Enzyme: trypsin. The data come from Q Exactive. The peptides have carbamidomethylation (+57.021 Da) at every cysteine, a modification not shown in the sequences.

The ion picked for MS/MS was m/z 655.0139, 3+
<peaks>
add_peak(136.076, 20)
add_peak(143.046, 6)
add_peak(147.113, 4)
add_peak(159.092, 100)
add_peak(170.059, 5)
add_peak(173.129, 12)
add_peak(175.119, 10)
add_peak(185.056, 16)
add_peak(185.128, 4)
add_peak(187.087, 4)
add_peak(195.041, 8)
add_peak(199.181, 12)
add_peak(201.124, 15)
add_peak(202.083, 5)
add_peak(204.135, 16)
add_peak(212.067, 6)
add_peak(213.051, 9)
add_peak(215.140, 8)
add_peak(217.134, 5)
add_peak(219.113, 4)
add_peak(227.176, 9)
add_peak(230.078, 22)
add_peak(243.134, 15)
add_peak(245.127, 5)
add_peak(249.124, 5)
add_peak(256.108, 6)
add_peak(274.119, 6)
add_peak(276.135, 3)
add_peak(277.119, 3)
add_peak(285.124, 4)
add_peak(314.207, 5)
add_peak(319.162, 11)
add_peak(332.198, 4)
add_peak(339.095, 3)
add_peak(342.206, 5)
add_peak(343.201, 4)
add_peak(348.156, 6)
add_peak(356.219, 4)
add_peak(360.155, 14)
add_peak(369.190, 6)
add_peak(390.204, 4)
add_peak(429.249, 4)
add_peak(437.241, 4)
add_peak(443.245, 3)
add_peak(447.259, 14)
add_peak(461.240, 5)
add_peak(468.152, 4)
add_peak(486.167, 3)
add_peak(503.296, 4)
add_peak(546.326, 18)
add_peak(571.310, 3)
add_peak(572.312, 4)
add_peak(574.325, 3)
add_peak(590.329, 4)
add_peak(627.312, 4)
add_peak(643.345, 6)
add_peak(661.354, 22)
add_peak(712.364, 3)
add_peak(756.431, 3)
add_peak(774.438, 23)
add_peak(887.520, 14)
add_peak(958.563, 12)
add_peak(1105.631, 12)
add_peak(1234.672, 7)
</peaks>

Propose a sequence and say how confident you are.
DNWSLLEFALLDVKDGK (near certain)

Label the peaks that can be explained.
y(1) (147.113), imm W (159.092), SL-CO internal (173.129), AL internal (185.128), LL-CO internal (199.181), SL internal (201.124), a(2) (202.083), y(2) (204.135), b(2)-H2O (212.067), b(2)-NH3 (213.051), LE-CO internal (215.140), FA internal (219.113), LL internal (227.176), b(2) (230.078), LE internal (243.134), EF-CO internal (249.124), WS-H2O internal (256.108), WS internal (274.119), EF internal (277.119), SLL internal (314.207), y(3) (319.162), FAL internal (332.198), LLD internal (342.206), DVK internal (343.201), EFA internal (348.156), LLE internal (356.219), LEF internal (390.204), y(4)-H2O (429.249), y(4) (447.259), LEFA internal (461.240), b(4)-NH3 (486.167), y(5) (546.326), y(6)-H2O (643.345), y(6) (661.354), y(7)-H2O (756.431), y(7) (774.438), y(8) (887.520), y(9) (958.563), y(10) (1105.631), y(11) (1234.672)

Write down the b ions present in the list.
b2.

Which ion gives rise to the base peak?
For m/z 159.092, the assignment is imm W: the immonium ion of tryptophan.

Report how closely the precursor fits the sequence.
Compared with the calculated m/z (655.0106), the error amounts to +5.1 ppm.

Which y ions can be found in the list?
y1, y2, y3, y4, y5, y6, y7, y8, y9, y10 and y11.